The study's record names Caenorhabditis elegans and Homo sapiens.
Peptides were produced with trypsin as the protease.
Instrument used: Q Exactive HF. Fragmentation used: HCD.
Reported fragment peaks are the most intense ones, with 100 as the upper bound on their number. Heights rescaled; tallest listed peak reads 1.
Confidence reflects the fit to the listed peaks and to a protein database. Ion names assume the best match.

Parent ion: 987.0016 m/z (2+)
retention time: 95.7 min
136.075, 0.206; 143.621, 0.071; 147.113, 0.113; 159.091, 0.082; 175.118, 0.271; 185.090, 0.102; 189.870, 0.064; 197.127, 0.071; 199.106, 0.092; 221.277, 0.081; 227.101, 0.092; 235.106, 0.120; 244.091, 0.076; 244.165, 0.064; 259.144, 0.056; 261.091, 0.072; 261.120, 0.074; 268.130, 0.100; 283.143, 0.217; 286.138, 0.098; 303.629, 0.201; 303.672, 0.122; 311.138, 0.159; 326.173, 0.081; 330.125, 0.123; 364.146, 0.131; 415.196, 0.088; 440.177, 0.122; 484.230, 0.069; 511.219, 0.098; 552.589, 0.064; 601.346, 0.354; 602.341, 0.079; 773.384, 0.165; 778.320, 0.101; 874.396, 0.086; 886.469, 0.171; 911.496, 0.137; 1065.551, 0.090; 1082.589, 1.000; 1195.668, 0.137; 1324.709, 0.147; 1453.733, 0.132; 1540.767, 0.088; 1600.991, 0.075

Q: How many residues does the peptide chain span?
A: Residue count: 18.

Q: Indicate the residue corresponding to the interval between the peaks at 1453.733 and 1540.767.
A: Gap 87.034: serine (S), residue mass 87.032.

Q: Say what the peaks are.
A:
| m/z | ion |
|---|---|
| 1082.59 | y10 |
| 601.35 | y5 |
| 175.12 | y1 |
| 886.47 | y8 |
| 773.38 | y7 |
| 1324.71 | y12 |
| 1195.67 | y11 |
| 1453.73 | y13 |
| 364.15 | internal-FSE |
| 235.11 | internal-FS |
| 185.09 | b2 |
| 778.32 | b7 |
| 268.13 | b3-H2O |
| 286.14 | b3 |
| 199.11 | internal-PT |
| 1065.55 | y10-NH3 |
| 415.20 | b4-H2O |
| 1540.77 | y14 |
| 197.13 | internal-PV |

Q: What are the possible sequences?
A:
- SPTFSEELPVLGDGQQLR (99%)